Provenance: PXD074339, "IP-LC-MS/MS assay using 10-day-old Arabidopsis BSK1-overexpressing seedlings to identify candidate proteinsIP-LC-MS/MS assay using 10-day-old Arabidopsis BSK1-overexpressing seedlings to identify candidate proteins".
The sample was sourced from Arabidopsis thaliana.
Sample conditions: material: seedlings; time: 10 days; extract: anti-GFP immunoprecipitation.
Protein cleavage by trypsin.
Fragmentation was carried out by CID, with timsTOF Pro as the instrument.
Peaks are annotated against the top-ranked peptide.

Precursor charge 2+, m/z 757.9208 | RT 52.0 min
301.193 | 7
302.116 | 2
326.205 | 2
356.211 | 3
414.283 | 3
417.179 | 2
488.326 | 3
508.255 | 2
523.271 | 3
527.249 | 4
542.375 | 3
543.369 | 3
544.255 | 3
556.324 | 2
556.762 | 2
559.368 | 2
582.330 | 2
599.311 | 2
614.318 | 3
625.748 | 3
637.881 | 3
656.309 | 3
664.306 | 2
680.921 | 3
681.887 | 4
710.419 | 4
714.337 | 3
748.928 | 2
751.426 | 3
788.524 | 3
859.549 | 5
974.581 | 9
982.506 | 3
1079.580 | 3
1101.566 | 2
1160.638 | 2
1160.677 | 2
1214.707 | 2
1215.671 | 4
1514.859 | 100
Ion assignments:
301.19	y3 +PGK
414.28	y4 +I
542.38	y5 +K
788.52	y7 +FV
859.55	y8 +A
974.58	y9 +D
1160.64	y10 +W
656.31	b6
1101.57	b10
523.27	b5-18
599.31	b11-17^2
748.93	p-18^2
1514.86	p
Peptide call: GPSIWDAFVKIPGK 0.90
Elemental formula: C73H111N17O18 | Calculated mass: 1513.8293 Da | Error: -1.5 ppm | Cleavages seen: 7 of 13 | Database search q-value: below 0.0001 | Neutral mass: 1513.827 Da | Stretches of unproven order: G1-I4, F8-V9, P12-K14